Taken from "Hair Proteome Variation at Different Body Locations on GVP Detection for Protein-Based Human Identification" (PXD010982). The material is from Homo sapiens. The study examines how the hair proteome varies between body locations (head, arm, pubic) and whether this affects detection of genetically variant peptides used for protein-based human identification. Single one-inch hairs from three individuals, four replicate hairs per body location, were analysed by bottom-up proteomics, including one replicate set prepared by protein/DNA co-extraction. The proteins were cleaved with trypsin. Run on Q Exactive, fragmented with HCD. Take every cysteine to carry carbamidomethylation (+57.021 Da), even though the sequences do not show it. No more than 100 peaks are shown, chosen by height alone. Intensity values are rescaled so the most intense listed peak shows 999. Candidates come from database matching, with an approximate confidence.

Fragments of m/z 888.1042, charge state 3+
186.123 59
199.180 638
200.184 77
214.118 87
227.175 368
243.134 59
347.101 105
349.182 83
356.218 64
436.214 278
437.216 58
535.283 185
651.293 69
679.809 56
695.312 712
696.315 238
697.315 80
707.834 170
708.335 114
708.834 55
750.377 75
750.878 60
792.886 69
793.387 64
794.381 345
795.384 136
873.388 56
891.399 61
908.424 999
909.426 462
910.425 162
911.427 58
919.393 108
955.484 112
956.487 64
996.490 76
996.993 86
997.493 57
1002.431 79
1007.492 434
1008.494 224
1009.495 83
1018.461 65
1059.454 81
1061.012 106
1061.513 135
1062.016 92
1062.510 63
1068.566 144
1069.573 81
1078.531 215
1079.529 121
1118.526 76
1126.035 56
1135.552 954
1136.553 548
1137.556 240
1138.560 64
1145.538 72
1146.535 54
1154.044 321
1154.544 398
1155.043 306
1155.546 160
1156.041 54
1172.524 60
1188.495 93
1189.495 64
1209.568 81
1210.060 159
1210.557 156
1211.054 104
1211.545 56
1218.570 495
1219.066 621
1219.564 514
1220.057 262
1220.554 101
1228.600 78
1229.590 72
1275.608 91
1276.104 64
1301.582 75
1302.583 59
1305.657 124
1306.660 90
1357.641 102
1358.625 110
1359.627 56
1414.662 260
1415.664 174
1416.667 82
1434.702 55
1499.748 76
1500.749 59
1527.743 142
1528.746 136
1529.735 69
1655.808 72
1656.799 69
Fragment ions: 186.123 (int VN-CO), 199.180 (a2), 200.184 (a2 13C), 214.118 (int VN), 227.175 (b2), 243.134 (int LE), 347.101 (int CEG), 349.182 (y3), 356.218 (b3), 436.214 (y4), 437.216 (y4 13C), 535.283 (y5), 695.312 (y6), 696.315 (y6 13C), 697.315 (y6 13C2), 707.834 (b12++), 708.335 (b12++ 13C), 708.834 (b12++ 13C2), 792.886 (b14++), 793.387 (b14++ 13C), 794.381 (y7), 795.384 (y7 13C), 891.399 (y8-NH3), 908.424 (y8), 909.426 (y8 13C), 910.425 (y8 13C2), 911.427 (y8 13C3), 955.484 (b8), 956.487 (b8 13C), 996.490 (y18++), 996.993 (y18++ 13C), 997.493 (y18++ 13C2), 1007.492 (y9), 1008.494 (y9 13C), 1009.495 (y9 13C2), 1061.012 (y19++), 1061.513 (y19++ 13C), 1062.016 (y19++ 13C2), 1062.510 (y19++ 13C3), 1068.566 (b9), 1069.573 (b9 13C), 1078.531 (y10), 1079.529 (y10 13C), 1118.526 (y11-NH3), 1135.552 (y11), 1136.553 (y11 13C), 1137.556 (y11 13C2), 1138.560 (y11 13C3), 1145.538 (y21-NH3++), 1154.044 (y21++), 1154.544 (y21++ 13C), 1155.043 (y21++ 13C2), 1155.546 (y21++ 13C3), 1209.568 (y22-H2O++), 1210.060 (y22-NH3++), 1210.557 (y22-NH3++ 13C), 1211.054 (y22-NH3++ 13C2), 1211.545 (y22-NH3++ 13C3), 1218.570 (y22++), 1219.066 (y22++ 13C), 1219.564 (y22++ 13C2), 1220.057 (y22++ 13C3), 1228.600 (b10), 1305.657 (y13), 1306.660 (y13 13C), 1357.641 (b11), 1414.662 (b12), 1415.664 (b12 13C), 1416.667 (b12 13C2), 1434.702 (y14), 1499.748 (a13), 1500.749 (a13 13C), 1527.743 (b13), 1528.746 (b13 13C), 1655.808 (b15), 1656.799 (b15 13C)
Leading candidate: LLEGEEQRLCEGIGAVNVCVSSSR (very high, 99%)
Mods: only the fixed ones
Chemical formula: C108H184N34O40S2
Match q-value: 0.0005
Source protein: Keratin, type II cuticular Hb1 (KRT81, Q14533)
Position in protein: 409-432
Observed mass: 2661.291 Da
Stretches of unproven order: G4-E5, Q7-R8, S22-R24